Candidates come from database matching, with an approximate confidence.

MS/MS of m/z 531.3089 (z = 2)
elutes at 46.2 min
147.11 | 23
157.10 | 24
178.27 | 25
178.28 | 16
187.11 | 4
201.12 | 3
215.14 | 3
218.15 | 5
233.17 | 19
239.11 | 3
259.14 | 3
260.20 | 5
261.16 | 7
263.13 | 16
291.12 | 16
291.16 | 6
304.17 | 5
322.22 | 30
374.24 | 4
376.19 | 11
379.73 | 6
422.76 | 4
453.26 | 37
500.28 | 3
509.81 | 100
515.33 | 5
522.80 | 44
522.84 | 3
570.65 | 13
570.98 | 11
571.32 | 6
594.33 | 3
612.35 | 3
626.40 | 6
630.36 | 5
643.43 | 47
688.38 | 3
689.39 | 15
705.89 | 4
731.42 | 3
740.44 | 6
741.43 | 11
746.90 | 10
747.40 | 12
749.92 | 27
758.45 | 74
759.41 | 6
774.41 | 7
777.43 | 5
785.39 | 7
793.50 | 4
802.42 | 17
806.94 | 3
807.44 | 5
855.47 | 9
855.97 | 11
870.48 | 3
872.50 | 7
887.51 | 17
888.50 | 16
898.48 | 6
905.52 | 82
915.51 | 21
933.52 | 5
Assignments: 147.11 -> y1 | 260.20 -> y2 | 374.24 -> y3 | 643.43 -> y5 | 322.22 -> y5^2 | 758.45 -> y6 | 379.73 -> y6^2 | 905.52 -> y7 | 453.26 -> y7^2 | 157.10 -> b1 | 304.17 -> b2 | 688.38 -> b5 | 802.42 -> b6 | 915.51 -> b7 | 626.40 -> y5-17 | 740.44 -> y6-18 | 741.43 -> y6-17 | 887.51 -> y7-18 | 888.50 -> y7-17 | 785.39 -> b6-17 | 898.48 -> b7-17 | 522.80 -> prec-17^2 | 376.19 -> internal-FDI
Top candidate: (+43.01)-LFDIRNLK
Confidence: 85%
Other contenders: none close
Precursor error: +0.3 ppm; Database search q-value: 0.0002; Neutral mass: 1060.603 Da

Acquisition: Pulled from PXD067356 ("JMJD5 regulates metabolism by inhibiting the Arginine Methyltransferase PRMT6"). The study covers Homo sapiens and Mus musculus. The sample: genotype: JMJD5 wild type. Proteolysis was carried out with trypsin. For these measurements the instrument was Orbitrap Fusion Lumos and fragmentation was done by HCD.